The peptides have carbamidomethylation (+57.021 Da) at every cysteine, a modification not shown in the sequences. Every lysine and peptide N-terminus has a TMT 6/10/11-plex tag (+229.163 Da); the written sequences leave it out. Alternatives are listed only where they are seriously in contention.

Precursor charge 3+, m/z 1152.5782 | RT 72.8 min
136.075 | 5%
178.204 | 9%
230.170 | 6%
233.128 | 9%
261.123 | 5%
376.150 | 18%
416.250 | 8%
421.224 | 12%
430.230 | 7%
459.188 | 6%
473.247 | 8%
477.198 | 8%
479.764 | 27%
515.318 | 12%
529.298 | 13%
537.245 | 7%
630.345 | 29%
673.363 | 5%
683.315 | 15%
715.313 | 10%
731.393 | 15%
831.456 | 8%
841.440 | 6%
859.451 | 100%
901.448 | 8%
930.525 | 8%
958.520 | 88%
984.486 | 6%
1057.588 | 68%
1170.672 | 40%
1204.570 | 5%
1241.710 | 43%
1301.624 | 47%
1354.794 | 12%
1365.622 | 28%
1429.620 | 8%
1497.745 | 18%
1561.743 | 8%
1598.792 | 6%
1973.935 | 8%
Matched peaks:
537.25: y4
1429.62: y12
715.31: y12(2+)
416.25: b1
515.32: b2
630.35: b3
731.39: b4
859.45: b5
958.52: b6
1057.59: b7
1170.67: b8
1241.71: b9
1354.79: b10
473.25: y4-CH4SO
673.36: y6-CH4SO
901.45: y8-CH4SO
1365.62: y12-CH4SO
683.32: y12-CH4SO(2+)
1561.74: y14-CH4SO
841.44: b5-H2O
831.46: a5
930.53: a6
233.13: int PY-CO
261.12: int PY
376.15: int PYD
477.20: int PYDT
136.08: imm. Y
230.17: intact tag
Candidates:
* WVDTQVVLALPYDTPVPGYM[Oxidation]NNTVNTM[Oxidation]R - 90%
PTMs: oxidation on M20 and oxidation on M27; Backbone bonds with an ion: 12 of 27; Protein: Glycogen phosphorylase, liver form (Pygl, Q9ET01); Taxon: Mus musculus; Measured neutral mass: 3454.713 Da; Order not shown by the fragments: P11-V16, P17-V24, N25-R28

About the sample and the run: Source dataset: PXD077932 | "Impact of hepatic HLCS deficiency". Taxon: Mus musculus. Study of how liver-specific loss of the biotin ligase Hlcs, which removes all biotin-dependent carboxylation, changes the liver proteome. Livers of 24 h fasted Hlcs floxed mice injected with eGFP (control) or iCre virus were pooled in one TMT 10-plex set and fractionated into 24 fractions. Sample conditions: run type: fraction series; material: liver; genotype: Hlcs floxed; time: 24 h fasted; tmt mix: eGFP-injected control and iCre-injected Hlcs liver knockout; fraction: 9. The digest was prepared with trypsin. Spectra from Orbitrap Fusion Lumos, fragmentation method HCD.